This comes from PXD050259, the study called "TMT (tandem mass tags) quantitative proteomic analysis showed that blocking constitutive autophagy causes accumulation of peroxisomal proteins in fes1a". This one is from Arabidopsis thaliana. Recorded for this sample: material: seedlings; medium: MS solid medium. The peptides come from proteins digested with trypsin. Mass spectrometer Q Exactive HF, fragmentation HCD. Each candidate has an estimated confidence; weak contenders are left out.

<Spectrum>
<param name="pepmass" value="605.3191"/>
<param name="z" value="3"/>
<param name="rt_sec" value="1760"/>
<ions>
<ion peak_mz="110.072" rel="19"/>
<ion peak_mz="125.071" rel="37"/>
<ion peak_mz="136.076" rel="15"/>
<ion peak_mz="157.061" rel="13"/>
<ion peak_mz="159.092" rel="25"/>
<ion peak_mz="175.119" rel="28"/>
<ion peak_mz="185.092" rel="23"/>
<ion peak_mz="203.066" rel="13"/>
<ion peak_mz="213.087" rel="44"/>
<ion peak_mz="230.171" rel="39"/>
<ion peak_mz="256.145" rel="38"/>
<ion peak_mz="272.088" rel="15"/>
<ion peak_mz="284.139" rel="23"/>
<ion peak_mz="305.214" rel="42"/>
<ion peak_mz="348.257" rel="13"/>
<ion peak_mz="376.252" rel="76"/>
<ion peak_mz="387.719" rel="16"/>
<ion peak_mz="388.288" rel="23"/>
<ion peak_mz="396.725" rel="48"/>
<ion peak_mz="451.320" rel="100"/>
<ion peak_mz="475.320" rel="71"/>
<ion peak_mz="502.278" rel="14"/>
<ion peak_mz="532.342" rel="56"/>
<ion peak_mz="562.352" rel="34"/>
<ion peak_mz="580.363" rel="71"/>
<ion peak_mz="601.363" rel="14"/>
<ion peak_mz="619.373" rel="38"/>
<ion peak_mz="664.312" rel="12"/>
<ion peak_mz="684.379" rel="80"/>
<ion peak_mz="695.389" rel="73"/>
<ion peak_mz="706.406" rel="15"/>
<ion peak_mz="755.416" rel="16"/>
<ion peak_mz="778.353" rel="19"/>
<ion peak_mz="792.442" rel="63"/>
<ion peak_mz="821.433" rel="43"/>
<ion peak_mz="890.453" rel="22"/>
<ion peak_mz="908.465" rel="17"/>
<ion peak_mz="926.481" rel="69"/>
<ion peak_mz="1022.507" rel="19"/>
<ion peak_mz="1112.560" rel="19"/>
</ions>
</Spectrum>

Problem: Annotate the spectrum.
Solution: {"y1": 451.320, "b1": 376.252, "y3": 695.389, "b2": 475.320, "y2": 580.363, "y4": 792.442, "b3": 532.342, "y4++": 396.725, "int. PD": 213.087, "b6": 821.433, "tag ion": 305.214, "b4": 619.373, "y2-H2O": 562.352, "int. PD-CO": 185.092, "b7-H2O": 890.453, "b8": 1022.507, "b7": 908.465, "y4-H2O++": 387.719, "b5": 706.406, "b4-H2O": 601.363, "a1": 348.257, "int. SD": 203.066}

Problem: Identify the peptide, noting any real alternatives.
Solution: [TMTpro]-AVGSSDSNPDEK[TMTpro]
Estimated confidence: 99%
Also possible: -

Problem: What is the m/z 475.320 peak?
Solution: The annotation at m/z 475.320 is b2, which stands for the first 2 residues (AV), charge 1+.

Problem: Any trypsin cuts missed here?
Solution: Missed cleavages: none.